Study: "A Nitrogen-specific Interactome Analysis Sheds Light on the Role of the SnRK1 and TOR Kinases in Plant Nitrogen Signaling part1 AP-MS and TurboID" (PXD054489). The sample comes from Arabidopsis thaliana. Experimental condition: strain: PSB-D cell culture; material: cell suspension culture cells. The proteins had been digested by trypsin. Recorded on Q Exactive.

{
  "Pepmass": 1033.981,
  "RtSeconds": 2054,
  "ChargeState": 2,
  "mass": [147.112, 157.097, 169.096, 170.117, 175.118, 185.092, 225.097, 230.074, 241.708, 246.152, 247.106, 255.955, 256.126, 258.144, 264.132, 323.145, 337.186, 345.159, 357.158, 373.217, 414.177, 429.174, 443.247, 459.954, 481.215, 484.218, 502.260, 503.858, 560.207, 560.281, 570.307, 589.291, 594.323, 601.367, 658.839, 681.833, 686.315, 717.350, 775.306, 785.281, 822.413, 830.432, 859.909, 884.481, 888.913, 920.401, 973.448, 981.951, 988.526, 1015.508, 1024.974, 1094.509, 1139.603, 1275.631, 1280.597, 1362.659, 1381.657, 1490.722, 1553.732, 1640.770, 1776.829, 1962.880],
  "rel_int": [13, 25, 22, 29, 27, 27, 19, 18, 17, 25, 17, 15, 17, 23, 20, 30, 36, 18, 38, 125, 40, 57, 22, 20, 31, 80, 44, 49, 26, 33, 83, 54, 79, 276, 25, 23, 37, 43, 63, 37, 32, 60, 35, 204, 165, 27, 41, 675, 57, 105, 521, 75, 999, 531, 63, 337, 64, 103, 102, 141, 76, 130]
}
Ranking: {"QYGPMQSPYGQLQSEPTR": 0.99}
PTMs: none
Monoisotopic mass: 2065.9527 Da
Explained intensity: 36%
Bond coverage: 11 of 17
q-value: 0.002
Measured neutral mass: 2065.947 Da
Termini: one end was not made by the enzyme
Order not shown by the fragments: Q1-G3, P4-M5, P8-Y9, G10-Q11, P16-T17
Peak annotations: y11 = 1275.631, precursor-H2O(2+) = 1024.974, y12 = 1362.659, y3 = 373.217, y9 = 1015.508, y13 = 1490.722, b7-NH3 = 775.306, y7 = 830.432, b4-NH3 = 429.174, y5 = 589.291, y4 = 502.260, y6 = 717.350, internal GPMQ = 414.177, internal PMQ = 357.158, y15(2+) = 859.909, y1 = 175.118, y12(2+) = 681.833, a2 = 264.132